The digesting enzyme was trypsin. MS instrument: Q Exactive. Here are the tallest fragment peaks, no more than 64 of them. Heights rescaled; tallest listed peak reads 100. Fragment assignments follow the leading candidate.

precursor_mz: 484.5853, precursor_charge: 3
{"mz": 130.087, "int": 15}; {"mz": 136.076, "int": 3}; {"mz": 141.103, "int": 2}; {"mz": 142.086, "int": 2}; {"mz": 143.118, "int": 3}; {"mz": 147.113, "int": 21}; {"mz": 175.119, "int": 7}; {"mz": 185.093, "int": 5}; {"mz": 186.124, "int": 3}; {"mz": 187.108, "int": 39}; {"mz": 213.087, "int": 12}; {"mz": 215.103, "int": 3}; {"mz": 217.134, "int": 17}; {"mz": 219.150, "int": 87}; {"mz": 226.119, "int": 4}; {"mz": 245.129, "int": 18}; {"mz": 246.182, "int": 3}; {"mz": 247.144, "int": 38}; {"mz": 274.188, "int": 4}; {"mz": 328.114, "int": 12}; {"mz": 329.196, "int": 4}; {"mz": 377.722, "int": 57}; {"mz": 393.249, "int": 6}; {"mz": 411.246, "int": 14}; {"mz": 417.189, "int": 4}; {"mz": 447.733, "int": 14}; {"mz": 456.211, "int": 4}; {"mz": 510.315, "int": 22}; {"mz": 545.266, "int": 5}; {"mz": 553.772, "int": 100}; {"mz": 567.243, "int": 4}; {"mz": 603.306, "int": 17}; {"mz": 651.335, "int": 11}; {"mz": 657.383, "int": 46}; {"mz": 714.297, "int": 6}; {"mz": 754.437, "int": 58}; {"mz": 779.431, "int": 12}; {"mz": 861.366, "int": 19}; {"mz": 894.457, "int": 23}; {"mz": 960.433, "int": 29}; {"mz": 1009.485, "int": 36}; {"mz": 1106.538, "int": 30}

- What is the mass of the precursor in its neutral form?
  Computed: 1450.734 Da. Method: (m/z − 1.00728) × 3.

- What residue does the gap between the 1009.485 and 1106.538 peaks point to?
  Spacing 97.053 -> proline (P), residue mass 97.053.

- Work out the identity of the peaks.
  130.087 [y1-NH3]; 147.113 [y1]; 185.093 [internal PD-CO]; 213.087 [internal PD]; 219.150 [a2]; 246.182 [y2]; 247.144 [b2]; 328.114 [internal PDD]; 393.249 [y3]; 447.733 [y7^2]; 456.211 [internal PDDK]; 553.772 [y9^2]; 603.306 [y10^2]; 651.335 [y5]; 714.297 [internal PDDKEE]; 779.431 [y6]; 894.457 [y7]; 1009.485 [y8]; 1106.538 [y9]

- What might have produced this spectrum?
  - VFVPDDKEEFVK	very strong

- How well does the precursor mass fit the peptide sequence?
  The expected m/z is 484.5854, making the error -0.2 ppm.